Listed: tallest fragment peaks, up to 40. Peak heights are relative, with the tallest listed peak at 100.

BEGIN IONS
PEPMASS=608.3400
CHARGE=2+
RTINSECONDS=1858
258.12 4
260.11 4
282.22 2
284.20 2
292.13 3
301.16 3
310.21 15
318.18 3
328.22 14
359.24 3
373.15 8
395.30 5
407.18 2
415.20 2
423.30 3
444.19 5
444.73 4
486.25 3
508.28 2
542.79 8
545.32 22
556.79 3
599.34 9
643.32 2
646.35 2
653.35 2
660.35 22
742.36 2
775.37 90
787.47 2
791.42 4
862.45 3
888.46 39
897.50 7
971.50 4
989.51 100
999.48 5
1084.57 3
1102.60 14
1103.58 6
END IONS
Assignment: ILTLN(+0.98)DWIAR
Chance of being right: 99%
Modified residues: deamidation on N5
Monoisotopic mass: 1214.6659 Da
Error: -0.4 ppm
Share of listed intensity explained: 82%
Species: Myxococcus xanthus
Observed mass: 1214.665 Da
Ions assigned:
- b3-H2O, 310.21
- b3, 328.22
- y3, 359.24
- internal DWI, 415.20
- b4-H2O, 423.30
- y7^2, 444.73
- y8-H2O^2, 486.25
- y9-H2O^2, 542.79
- y4, 545.32
- p-H2O^2, 599.34
- y5-NH3, 643.32
- b6-H2O, 653.35
- y5, 660.35
- y6, 775.37
- y7, 888.46
- y8-H2O, 971.50
- y8, 989.51
- y9-H2O, 1084.57
- y9, 1102.60

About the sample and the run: The sample was prepared from Myxococcus xanthus DK 1622. Sample conditions: strain: DK1622 background; material: cells. Digestion enzyme: trypsin. Fragmentation was carried out by HCD, with Orbitrap Exploris 480 as the instrument.